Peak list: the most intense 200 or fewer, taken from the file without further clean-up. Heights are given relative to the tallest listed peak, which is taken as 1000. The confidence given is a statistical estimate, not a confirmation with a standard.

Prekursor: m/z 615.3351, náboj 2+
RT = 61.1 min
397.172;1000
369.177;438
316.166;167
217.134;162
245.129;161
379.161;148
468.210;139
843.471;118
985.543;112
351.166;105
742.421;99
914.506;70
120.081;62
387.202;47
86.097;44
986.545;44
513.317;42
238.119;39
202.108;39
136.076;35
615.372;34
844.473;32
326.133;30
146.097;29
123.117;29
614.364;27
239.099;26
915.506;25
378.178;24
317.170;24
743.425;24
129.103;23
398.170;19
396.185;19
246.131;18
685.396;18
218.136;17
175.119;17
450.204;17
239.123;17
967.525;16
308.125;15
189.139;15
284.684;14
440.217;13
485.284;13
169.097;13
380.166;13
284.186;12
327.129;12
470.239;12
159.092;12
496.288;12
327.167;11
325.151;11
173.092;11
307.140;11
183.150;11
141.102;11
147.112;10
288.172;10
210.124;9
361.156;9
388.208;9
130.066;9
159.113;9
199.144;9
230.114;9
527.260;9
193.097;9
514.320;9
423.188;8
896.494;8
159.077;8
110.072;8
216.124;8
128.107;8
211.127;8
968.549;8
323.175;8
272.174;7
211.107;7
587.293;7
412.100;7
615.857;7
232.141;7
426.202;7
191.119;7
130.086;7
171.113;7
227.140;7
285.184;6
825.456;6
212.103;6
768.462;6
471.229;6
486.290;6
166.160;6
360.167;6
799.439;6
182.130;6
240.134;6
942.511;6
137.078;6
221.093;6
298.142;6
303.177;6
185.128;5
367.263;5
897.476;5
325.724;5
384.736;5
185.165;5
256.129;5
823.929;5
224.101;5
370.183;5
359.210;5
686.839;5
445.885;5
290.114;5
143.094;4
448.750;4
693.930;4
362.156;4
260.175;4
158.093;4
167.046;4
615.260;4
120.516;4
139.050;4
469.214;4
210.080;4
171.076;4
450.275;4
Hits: {"[Delta:H(2)C(2)]-FAAATGATPIAGR": "strong, 85%"}
PTMs: an acetaldehyde adduct on the N-terminus
Calculated monoisotopic mass: 1228.6564 Da
Error: -0.6 ppm
Share of listed intensity explained: 35%
Taxon: Mus musculus
Residues whose order the peaks leave open: F1-A2, A7-T8, P9-I10
Ions assigned:
86.097	immonium L/I
120.081	immonium F
146.097	a1
158.093	y1-NH3
175.119	y1
212.103	int(ATG-H2O)
217.134	a2
218.136	a2 iso1
230.114	int(ATG)
232.141	y2
245.129	b2
246.131	b2 iso1
288.172	a3
303.177	y3
316.166	b3
317.170	b3 iso1
327.167	int(GATP)
359.210	a4
387.202	b4
388.208	b4 iso1
448.750	y10-H2O++
470.239	b5-H2O
496.288	y5-NH3
513.317	y5
514.320	y5 iso1
527.260	b6-H2O
685.396	y7
742.421	y8
743.425	y8 iso1
825.456	y9-H2O
843.471	y9
844.473	y9 iso1
896.494	y10-H2O
897.476	y10-NH3
914.506	y10
915.506	y10 iso1
967.525	y11-H2O
985.543	y11
986.545	y11 iso1

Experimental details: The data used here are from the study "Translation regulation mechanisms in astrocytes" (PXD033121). Sample species: Mus musculus. Peptides were produced with trypsin as the protease. Fragmentation was carried out by HCD, with Q Exactive HF as the instrument.